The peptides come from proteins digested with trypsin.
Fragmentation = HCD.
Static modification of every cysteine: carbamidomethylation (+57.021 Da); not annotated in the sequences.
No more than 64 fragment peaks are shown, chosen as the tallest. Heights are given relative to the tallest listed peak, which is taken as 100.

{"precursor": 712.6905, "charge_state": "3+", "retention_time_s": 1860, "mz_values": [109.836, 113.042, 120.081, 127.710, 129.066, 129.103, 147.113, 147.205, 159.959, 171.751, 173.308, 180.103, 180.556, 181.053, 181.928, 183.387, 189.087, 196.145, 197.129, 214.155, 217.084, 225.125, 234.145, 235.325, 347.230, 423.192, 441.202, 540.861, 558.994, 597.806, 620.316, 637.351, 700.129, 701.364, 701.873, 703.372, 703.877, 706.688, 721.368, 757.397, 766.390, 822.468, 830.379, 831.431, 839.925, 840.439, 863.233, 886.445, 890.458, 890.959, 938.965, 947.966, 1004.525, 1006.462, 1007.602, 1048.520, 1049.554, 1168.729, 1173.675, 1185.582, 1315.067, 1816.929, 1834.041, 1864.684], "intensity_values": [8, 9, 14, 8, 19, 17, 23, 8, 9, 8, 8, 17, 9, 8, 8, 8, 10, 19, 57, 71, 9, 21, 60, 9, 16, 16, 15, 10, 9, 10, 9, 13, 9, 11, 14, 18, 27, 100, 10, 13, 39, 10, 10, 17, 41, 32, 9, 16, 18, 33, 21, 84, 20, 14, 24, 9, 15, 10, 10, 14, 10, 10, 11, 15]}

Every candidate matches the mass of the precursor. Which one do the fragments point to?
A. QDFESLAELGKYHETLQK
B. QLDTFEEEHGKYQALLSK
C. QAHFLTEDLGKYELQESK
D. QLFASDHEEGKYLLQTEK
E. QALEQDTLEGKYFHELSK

B, i.e. QLDTFEEEHGKYQALLSK. How many b and y ions does each candidate match? 2 for A, 12 for B, 3 for C, 3 for D and 4 for E.

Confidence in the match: 0.99
Peak labels: 147.113 [y1], 234.145 [y2], 347.230 [y3], 822.468 [y7], 1007.602 [y9], 637.351 [y11^2], 701.873 [y12^2], 766.390 [y13^2], 839.925 [y14^2], 890.458 [y15^2], 947.966 [y16^2], 1004.525 [y17^2], 129.103 [y1-18], 757.397 [y13-18^2], 938.965 [y16-18^2], 225.125 [b2-17], 441.202 [b4-17], 830.379 [b14-17^2], 214.155 [a2], 706.688 [precursor-18^3], 189.087 [DT-28 internal], 217.084 [DT internal], 120.081 [immonium F], 890.959 [y15^2 13C]